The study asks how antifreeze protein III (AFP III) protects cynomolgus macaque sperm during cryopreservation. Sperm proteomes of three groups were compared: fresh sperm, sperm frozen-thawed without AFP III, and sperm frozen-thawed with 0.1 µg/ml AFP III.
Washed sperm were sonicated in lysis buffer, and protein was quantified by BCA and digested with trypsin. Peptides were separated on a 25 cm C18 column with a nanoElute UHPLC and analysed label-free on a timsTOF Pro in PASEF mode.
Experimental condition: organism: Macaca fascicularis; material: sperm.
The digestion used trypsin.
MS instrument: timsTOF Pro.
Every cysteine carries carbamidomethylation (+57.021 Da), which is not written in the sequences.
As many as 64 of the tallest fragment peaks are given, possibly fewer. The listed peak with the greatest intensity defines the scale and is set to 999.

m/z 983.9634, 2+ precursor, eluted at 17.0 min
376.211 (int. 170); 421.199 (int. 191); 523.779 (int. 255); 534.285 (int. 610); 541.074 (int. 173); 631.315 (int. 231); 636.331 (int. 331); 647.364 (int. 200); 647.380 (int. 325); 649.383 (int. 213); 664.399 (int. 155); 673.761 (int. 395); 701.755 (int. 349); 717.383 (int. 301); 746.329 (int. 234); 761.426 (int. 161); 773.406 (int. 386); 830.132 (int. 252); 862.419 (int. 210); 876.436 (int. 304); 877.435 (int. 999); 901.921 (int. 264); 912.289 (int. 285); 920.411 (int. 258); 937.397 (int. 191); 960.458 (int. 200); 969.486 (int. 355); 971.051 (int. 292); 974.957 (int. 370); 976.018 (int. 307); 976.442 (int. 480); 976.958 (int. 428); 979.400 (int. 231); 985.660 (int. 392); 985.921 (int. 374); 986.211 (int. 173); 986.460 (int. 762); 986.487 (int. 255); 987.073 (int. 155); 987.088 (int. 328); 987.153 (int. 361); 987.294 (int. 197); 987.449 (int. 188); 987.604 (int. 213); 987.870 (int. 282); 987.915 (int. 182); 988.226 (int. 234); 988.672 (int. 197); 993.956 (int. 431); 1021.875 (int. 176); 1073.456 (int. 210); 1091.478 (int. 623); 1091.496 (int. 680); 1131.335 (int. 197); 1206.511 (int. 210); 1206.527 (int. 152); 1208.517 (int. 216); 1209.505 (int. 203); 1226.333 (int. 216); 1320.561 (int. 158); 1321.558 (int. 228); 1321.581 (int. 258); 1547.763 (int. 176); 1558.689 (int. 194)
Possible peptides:
* KEYILNDTGCHYVGAAR: 0.90
Formula: C85H131N25O27S; Precursor error: -12.4 ppm; Order not shown by the fragments: K1-Y3, T8-C10, Y12-R17
What each peak is: 1091.496: y10; 534.285: b4; 773.406: y7; 974.957: prec-H2O++; 636.331: y6; 647.380: b5; 876.436: b7; 1321.558: y12 isotope; 960.458: b8-NH3; 421.199: b3; 761.426: b6; 1320.561: y12; 1206.527: y11